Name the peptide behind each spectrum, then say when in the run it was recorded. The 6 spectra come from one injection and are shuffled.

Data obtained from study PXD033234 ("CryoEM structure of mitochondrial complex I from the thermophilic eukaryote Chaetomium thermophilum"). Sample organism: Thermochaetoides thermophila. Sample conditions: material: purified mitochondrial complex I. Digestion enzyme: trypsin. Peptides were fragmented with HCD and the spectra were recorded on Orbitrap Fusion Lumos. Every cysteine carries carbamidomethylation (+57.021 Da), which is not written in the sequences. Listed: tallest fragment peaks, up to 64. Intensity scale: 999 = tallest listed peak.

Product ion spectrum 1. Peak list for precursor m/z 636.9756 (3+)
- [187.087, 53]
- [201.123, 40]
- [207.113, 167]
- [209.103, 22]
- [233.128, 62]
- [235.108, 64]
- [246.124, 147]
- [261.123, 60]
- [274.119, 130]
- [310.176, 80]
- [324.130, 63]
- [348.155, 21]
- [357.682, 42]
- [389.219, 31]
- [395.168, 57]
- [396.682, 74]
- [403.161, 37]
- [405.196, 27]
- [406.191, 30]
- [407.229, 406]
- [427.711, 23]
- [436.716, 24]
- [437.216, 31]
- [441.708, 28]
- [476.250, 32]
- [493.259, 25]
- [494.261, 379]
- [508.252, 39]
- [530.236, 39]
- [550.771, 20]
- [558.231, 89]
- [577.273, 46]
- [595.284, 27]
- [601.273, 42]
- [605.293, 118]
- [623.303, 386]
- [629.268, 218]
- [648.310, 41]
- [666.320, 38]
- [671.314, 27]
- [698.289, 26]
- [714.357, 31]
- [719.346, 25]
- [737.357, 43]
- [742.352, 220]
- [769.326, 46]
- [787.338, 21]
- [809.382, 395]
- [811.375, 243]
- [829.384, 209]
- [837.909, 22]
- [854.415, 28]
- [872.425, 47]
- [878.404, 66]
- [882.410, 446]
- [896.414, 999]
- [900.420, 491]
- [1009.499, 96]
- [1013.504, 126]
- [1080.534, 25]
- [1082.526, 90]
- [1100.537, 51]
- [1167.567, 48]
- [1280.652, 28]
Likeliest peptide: AYADHALSAISWESPYK, confident, 99%
Explained peaks:
y7 896.414
b9 900.420
b9-H2O 882.410
y3 407.229
y6 809.382
y5 623.303
y4 494.261
b8-H2O 811.375
b7 742.352
b6 629.268
b8 829.384
a2 207.113
int. SW-CO 246.124
int. SW 274.119
b10 1013.504
y5-H2O 605.293
y8 1009.499
b11-H2O 1082.526
b5 558.231
y2 310.176
y6-NH3 2+ 396.682
y7-H2O 878.404
b2 235.108
int. ADH 324.130
int. PY-CO 233.128
int. PY 261.123
int. ADHA 395.168
b11 1100.537
y10 1167.567
a9 872.425
a6 601.273
int. LS 201.123
a5 530.236
b4-H2O 403.161
y4-H2O 476.250
y3-H2O 389.219
a7 714.357
int. DHAL 437.216
b8-H2O 2+ 406.191
b9-H2O 2+ 441.708
y11 1280.652
y6 2+ 405.196
y9 1080.534
y15 2+ 837.909
int. HA 209.103
int. SPY 348.155
b11 2+ 550.771
tR = 39.4 min

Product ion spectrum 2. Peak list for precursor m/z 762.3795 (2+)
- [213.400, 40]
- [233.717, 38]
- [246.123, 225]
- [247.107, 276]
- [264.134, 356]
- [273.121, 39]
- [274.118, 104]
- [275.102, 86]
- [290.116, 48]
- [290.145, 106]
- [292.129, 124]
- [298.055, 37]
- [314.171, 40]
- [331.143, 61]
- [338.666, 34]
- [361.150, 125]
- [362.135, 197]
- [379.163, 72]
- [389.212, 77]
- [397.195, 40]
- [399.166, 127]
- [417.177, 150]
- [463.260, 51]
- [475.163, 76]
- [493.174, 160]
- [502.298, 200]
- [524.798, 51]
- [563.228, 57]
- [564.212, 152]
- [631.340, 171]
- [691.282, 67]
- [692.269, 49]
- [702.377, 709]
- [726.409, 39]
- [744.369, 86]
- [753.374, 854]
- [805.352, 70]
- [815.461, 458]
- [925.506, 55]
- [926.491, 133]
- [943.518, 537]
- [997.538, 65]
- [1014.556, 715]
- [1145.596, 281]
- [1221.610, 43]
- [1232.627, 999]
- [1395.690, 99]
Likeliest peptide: QYSMAQIAELVDR, confident, 99%
Explained peaks:
y11 1232.627
prec-H2O 2+ 753.374
y9 1014.556
y6 702.377
y8 943.518
y7 815.461
a2 264.134
y10 1145.596
y4 502.298
b3-NH3 362.135
y5 631.340
b4-NH3 493.174
b5-NH3 564.212
y8-NH3 926.491
b3-H2O 361.150
b2 292.129
y2 290.145
b2-H2O 274.118
y12 1395.690
b2-NH3 275.102
y3 389.212
b3 379.163
b7-NH3 805.352
b6-H2O 691.282
y9-NH3 997.538
int. MAQ 331.143
b5-H2O 563.228
y8-H2O 925.506
y8-H2O 2+ 463.260
b6-NH3 692.269
int. SMA 290.116
int. IAE 314.171
y2-NH3 273.121
tR = 45.4 min

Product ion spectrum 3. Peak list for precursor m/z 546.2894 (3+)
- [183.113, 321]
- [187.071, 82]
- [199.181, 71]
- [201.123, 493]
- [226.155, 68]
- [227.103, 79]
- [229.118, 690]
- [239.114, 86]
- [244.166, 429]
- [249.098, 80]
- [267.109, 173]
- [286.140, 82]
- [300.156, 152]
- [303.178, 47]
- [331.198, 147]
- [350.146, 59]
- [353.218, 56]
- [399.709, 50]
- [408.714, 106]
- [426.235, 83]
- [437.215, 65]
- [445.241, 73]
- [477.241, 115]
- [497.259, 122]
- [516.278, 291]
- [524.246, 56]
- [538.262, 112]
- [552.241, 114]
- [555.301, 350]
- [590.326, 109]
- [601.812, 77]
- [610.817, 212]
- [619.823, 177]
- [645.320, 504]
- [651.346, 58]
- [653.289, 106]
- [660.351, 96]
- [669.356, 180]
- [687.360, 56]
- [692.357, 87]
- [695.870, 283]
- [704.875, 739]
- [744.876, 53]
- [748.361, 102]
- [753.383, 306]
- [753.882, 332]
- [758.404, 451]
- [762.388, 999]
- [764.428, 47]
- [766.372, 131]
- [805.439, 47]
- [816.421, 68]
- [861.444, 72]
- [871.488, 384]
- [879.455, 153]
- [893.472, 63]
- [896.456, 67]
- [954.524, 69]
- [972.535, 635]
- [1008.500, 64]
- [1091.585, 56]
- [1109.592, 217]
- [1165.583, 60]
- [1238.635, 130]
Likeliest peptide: LDAVEHTLLEANSPK, confident, 99%
Explained peaks:
y14 2+ 762.388
y13 2+ 704.875
b2 229.118
y9 972.535
y6 645.320
a2 201.123
y7 758.404
y2 244.166
y8 871.488
y10 2+ 555.301
y14-NH3 2+ 753.882
y14-H2O 2+ 753.383
y5 516.278
y13-H2O 2+ 695.870
y10 1109.592
y11-H2O 2+ 610.817
y12 2+ 669.356
y11 2+ 619.823
int. EH 267.109
b8 879.455
b3 300.156
y3 331.198
b7 766.372
y11 1238.635
b7-H2O 748.361
y12-H2O 2+ 660.351
int. HT 239.114
int. DAV 286.140
int. DA 187.071
int. EH-H2O 249.098
y4 445.241
b8-H2O 861.444
y9-H2O 954.524
y2-H2O 226.155
int. AVEH 437.215
y10-H2O 1091.585
tR = 34.4 min

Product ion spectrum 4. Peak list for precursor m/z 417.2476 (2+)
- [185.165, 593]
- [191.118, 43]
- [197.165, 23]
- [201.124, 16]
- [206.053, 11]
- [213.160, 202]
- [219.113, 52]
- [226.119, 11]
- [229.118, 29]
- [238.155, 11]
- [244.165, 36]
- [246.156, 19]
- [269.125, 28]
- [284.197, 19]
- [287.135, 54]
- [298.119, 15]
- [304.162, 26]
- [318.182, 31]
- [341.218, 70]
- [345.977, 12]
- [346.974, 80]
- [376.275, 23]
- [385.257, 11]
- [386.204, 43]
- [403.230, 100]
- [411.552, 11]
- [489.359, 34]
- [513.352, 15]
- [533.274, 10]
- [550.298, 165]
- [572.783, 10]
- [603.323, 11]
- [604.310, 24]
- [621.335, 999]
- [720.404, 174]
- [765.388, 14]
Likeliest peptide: LVAFVER, confident, 99%
Explained peaks:
y5 621.335
a2 185.165
b2 213.160
y6 720.404
y4 550.298
y3 403.230
y2-NH3 287.135
int. AF 219.113
int. AF-CO 191.118
y3-NH3 386.204
int. VAF 318.182
int. VE 229.118
y2 304.162
y5-NH3 604.310
b3 284.197
int. VE-CO 201.124
y5-H2O 603.323
y4-NH3 533.274
tR = 33.5 min

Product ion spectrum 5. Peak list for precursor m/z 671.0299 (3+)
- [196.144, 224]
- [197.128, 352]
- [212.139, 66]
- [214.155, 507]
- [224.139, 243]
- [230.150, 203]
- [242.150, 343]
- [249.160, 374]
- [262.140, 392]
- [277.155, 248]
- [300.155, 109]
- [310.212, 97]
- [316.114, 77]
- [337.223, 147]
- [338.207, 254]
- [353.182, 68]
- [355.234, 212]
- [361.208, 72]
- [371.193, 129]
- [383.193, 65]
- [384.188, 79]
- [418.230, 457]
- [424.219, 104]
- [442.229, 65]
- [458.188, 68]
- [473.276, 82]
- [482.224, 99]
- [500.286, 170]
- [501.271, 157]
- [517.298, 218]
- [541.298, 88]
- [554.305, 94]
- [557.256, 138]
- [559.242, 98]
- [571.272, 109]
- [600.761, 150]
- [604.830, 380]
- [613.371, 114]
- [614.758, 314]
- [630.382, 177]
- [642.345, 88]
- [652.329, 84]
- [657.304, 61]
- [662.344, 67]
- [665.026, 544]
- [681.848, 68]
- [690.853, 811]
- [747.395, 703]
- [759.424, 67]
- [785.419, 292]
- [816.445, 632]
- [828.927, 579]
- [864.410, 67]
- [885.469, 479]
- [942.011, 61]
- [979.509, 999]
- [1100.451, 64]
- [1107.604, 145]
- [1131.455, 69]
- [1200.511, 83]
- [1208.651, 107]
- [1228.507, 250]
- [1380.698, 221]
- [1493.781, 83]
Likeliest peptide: QLLYIGDTKYGELVGVDK, confident, 99%
Explained peaks:
y9 979.509
y13 2+ 690.853
y14 2+ 747.395
y8 816.445
y15 2+ 828.927
prec-H2O 3+ 665.026
a2 214.155
y16 2+ 885.469
y4 418.230
y2 262.140
y11 2+ 604.830
int. LY-CO 249.160
b2 242.150
b7-H2O 785.419
b3-NH3 338.207
int. LY 277.155
b2-H2O 224.139
y13 1380.698
y5 517.298
b3 355.234
int. TK 230.150
y6 630.382
b4-H2O 500.286
b4-NH3 501.271
b3-H2O 337.223
y10 1107.604
int. VGVD 371.193
b5-H2O 613.371
int. GEL 300.155
y11 1208.651
y10 2+ 554.305
y14 1493.781
y3 361.208
y13-H2O 2+ 681.848
y12 2+ 662.344
y7 759.424
int. TK-H2O 212.139
y17 2+ 942.011
tR = 42.0 min

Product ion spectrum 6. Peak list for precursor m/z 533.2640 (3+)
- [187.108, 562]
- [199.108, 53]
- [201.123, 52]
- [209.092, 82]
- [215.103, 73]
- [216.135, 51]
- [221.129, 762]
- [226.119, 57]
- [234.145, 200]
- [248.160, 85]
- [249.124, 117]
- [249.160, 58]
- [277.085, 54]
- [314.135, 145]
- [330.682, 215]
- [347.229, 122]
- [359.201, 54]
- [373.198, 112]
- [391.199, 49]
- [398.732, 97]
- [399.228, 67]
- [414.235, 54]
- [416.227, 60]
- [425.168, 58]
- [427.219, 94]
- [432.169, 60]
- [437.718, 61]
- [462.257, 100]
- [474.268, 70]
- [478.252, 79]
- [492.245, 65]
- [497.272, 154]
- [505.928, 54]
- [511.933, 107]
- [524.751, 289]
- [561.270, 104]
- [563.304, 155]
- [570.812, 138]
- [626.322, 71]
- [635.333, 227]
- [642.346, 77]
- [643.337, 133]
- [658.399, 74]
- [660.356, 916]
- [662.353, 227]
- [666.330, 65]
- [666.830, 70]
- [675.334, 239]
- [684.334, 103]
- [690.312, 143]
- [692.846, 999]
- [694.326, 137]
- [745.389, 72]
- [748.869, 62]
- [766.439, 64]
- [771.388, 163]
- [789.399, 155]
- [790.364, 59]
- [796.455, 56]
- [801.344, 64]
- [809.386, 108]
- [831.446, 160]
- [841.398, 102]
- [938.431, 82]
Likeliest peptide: TFKDLGM[+15.9949]EPTDISK, confident, 99%
Explained peaks:
y6 660.356
a2 221.129
y12 2+ 675.334
b6 662.353
y6 2+ 330.682
y2 234.145
y7-H2O 771.388
y5 563.304
y7 789.399
int. PTD 314.135
y12-CH4SO 2+ 643.337
y3 347.229
b2 249.124
b7 809.386
prec-CH4SO 3+ 511.933
y4 462.257
int. PTDI 427.219
b8 938.431
y6-H2O 642.346
b7-CH4SO 745.389
y12-H2O 2+ isotope 666.830
y12-H2O 2+ 666.330
b4 492.245
y13 2+ 748.869
int. KDLG 414.235
int. M[+15.9949]E 277.085
int. PT 199.108
int. IS 201.123
y2-H2O 216.135
int. FKD 391.199
tR = 31.3 min